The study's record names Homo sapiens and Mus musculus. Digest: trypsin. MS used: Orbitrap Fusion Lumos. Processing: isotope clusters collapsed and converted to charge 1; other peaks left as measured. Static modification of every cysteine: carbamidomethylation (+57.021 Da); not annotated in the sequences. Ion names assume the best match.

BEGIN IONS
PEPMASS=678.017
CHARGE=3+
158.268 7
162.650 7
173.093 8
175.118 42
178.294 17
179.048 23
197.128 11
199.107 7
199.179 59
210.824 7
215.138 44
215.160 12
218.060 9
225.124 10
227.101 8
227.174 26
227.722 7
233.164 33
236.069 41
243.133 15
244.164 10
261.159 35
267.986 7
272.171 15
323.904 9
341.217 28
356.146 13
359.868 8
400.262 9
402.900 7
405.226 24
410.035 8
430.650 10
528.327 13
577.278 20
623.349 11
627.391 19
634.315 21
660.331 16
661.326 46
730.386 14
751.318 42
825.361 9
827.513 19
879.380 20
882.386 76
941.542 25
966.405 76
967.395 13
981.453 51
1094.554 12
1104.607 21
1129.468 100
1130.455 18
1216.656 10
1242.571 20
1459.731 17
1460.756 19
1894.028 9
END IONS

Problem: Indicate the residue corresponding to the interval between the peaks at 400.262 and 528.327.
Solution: The interval measures 128.065 and matches glutamine (Q), residue mass 128.059.

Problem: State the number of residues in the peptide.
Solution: It has 18 residues.

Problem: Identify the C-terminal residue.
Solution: It is arginine (R).

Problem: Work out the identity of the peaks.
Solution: 215.138 [a2]; 175.118 [y1]; 941.542 [y8]; 1104.607 [y9]; 827.513 [y7]; 627.391 [y5]; 1459.731 [y12]; 272.171 [y2]; 243.133 [b2]; 730.386 [y12 2+]; 528.327 [y4]; 356.146 [PEE internal]; 1216.656 [y10-NH3]; 225.124 [b2-H2O]; 400.262 [y3]

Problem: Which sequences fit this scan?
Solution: ELASATPEEYNTVVQKPR (0.99)